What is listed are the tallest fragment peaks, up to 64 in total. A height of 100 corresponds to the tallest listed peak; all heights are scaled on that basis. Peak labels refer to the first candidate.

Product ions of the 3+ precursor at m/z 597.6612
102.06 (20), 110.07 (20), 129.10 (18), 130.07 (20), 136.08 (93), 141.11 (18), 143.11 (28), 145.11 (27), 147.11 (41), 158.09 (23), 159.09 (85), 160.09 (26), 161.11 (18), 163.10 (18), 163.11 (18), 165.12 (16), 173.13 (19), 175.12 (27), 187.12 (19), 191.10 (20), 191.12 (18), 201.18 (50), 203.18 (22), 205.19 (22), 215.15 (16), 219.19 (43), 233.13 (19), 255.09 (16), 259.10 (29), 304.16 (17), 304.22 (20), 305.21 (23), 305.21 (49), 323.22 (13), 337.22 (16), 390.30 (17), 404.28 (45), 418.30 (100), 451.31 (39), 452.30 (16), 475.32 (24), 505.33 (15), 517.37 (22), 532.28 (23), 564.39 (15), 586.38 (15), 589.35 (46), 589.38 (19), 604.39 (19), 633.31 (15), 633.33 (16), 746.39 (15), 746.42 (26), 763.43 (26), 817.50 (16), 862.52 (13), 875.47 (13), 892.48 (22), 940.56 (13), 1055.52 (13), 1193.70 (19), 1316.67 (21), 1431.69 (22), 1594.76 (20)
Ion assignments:
| m/z | ion |
|---|---|
| 589.35 | b(3) |
| 404.28 | b(1) |
| 175.12 | y(1) |
| 475.32 | b(2) |
| 532.28 | y(4) |
| 158.09 | y(1)-NH3 |
| 1316.67 | y(11) |
| 102.06 | imm. E |
| 304.16 | y(2) |
| 633.31 | y(5) |
| 746.39 | y(6) |
Interpretation: [iTRAQ8plex]-VANLDVELTVEER (90%)
Modifications: an iTRAQ 8-plex tag on the N-terminus
Elemental formula: C70[13C]7H131N20[15N]O27
Cleavages seen: 8 of 12
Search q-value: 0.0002
Protein match: 14-3-3 domain-containing protein (Ahy_A08g039906, A0A445ACY5)
Precursor neutral mass: 1789.962 Da

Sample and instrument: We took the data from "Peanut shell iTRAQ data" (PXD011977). The sample comes from Arachis hypogaea. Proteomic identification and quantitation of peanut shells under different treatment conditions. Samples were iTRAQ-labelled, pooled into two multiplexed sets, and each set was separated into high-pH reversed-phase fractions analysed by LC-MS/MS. Digestion enzyme: trypsin. Acquired on TripleTOF 5600.